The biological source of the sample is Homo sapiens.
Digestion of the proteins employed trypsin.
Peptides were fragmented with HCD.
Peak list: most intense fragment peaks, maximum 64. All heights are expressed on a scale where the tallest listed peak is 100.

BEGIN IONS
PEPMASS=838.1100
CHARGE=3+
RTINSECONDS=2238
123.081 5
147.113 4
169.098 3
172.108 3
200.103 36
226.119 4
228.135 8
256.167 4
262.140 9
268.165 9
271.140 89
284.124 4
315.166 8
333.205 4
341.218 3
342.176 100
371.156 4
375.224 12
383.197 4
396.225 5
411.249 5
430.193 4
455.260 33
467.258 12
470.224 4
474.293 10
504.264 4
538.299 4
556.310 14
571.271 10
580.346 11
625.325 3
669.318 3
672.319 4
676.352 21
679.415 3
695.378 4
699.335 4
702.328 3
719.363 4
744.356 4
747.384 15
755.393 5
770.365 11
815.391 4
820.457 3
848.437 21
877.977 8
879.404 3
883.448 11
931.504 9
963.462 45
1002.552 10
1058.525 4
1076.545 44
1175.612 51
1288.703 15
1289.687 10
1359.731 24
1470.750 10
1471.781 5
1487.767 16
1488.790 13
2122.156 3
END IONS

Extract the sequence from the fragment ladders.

Precursor at m/z 838.1100 and 3+, hence neutral mass 2511.308 Da.

y series, read from the C-terminus, starting from water plus a proton (19.018):
y1 147.113: +128.095 = K
y2 262.140: +115.027 = D
y3 375.224: +113.084 = L/I
y4 474.293: +99.069 = V
y6 676.352: +202.059 = a gap that could be A + M, or D + S
y7 747.384: +71.032 = A
y8 848.437: +101.053 = T
y9 963.462: +115.025 = D
y10 1076.545: +113.083 = L/I
y11 1175.612: +99.067 = V
y12 1288.703: +113.091 = L/I
y13 1359.731: +71.028 = A
Subtracting the last y ion from MH+: 1152.58 = residues left unassigned

We read the b series from the N-terminus, starting from a proton (1.007):
b2 200.103: +199.096 = a gap that could be A + Q
b3 271.140: +71.037 = A
b4 342.176: +71.036 = A
b5 455.260: +113.084 = L/I
b6 556.310: +101.050 = T

Between the cleavages of b 556.310 and y 1359.731, by the precursor mass: 597.28 = residues left unassigned

Combined: (199.096 Da)AALT(597.28 Da)ALVLDTA(202.059 Da)VLDK. These steps give only the mass of each gap. Each L may be isoleucine.

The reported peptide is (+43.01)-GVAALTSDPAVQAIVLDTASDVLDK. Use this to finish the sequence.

Gap 199.096 -> (+43.01)-GV (199.096)
Gap 597.28 -> SDPAVQ (597.276)
Gap 202.059 -> SD (202.059)
The whole peptide comes to 2511.307 Da, against 2511.308 measured.

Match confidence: very high
Fragment ions:
  147.113 y1
  262.140 y2
  375.224 y3
  474.293 y4
  676.352 y6
  747.384 y7
  848.437 y8
  963.462 y9
  1076.545 y10
  1175.612 y11
  1288.703 y12
  1359.731 y13
  877.977 y17(2+)
  200.103 b2
  271.140 b3
  342.176 b4
  455.260 b5
  556.310 b6
  1058.525 y10-H2O
  1470.750 y14-NH3
  820.457 y16-H2O(2+)
  538.299 b6-H2O
  625.325 b7-H2O
  172.108 a2
  169.098 PA internal
  228.135 VQ internal
  256.167 AAL internal
  268.165 PAV internal
  284.124 DPA internal
  371.156 SDPA internal
  396.225 PAVQ internal
  467.258 PAVQA internal
  580.346 PAVQAI internal